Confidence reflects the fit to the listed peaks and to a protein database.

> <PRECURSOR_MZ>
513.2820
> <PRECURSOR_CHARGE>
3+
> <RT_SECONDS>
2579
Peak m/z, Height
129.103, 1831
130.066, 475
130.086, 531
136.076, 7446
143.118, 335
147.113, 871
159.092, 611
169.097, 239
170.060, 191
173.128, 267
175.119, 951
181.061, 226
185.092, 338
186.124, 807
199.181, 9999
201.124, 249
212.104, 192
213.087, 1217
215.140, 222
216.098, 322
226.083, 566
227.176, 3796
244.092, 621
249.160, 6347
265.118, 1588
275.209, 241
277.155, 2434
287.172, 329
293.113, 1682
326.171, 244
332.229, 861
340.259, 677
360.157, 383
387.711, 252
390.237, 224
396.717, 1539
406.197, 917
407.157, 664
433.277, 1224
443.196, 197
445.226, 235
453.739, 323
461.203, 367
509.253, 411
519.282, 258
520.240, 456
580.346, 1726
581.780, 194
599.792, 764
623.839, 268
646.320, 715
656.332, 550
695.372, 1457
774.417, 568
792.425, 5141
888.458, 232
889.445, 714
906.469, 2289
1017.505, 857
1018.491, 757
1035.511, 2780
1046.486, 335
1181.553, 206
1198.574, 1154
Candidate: IILYENPN[Deamidated]FTGKK, probability 0.99
Modifications: deamidation on N8
Formula: C72H112N16O21
Monoisotopic mass: 1536.8188 Da
Precursor mass error: +3.5 ppm
Intensity explained: 93%
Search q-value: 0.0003
Species: Homo sapiens
Stretches of unproven order: none
Fragment matches: [(147.113, "y1 +K"), (275.209, "y2 +K"), (332.229, "y3 +G"), (433.277, "y4 +T"), (580.346, "y5 +F"), (695.372, "y6 +N[Deamidated]"), (792.425, "y7 +P"), (396.717, "y7²⁺"), (906.469, "y8 +N"), (453.739, "y8²⁺"), (1035.511, "y9 +E"), (1198.574, "y10 +Y"), (599.792, "y10²⁺"), (656.332, "y11²⁺ +L"), (227.176, "b2 +II"), (340.259, "b3 +L"), (129.103, "y1-H2O"), (130.086, "y1-NH3"), (774.417, "y7-H2O"), (387.711, "y7-H2O²⁺"), (888.458, "y8-H2O"), (889.445, "y8-NH3"), (445.226, "y8-NH3²⁺"), (1017.505, "y9-H2O"), (1018.491, "y9-NH3"), (509.253, "y9-H2O²⁺"), (1181.553, "y10-NH3"), (199.181, "a2"), (185.092, "PN[Deamidated]-CO internal"), (186.124, "GK internal"), (212.104, "NP internal"), (213.087, "PN[Deamidated] internal"), (216.098, "EN-CO internal"), (226.083, "EN-H2O internal"), (244.092, "EN internal"), (249.160, "LY-CO internal"), (265.118, "YE-CO internal"), (277.155, "LY internal"), (287.172, "TGK internal"), (293.113, "YE internal"), (360.157, "PN[Deamidated]F internal"), (390.237, "ILY internal"), (406.197, "LYE internal"), (407.157, "YEN internal"), (461.203, "PN[Deamidated]FT internal"), (519.282, "ILYE internal"), (520.240, "LYEN internal"), (646.320, "PN[Deamidated]FTGK internal"), (136.076, "immonium Y")]

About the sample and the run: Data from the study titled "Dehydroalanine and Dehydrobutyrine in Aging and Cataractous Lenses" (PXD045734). Organism: Homo sapiens. Sample details: material: lens fiber cells; extract: urea-insoluble fraction; lens region: inner nucleus. The sample was digested using trypsin. Setup: Q Exactive, HCD.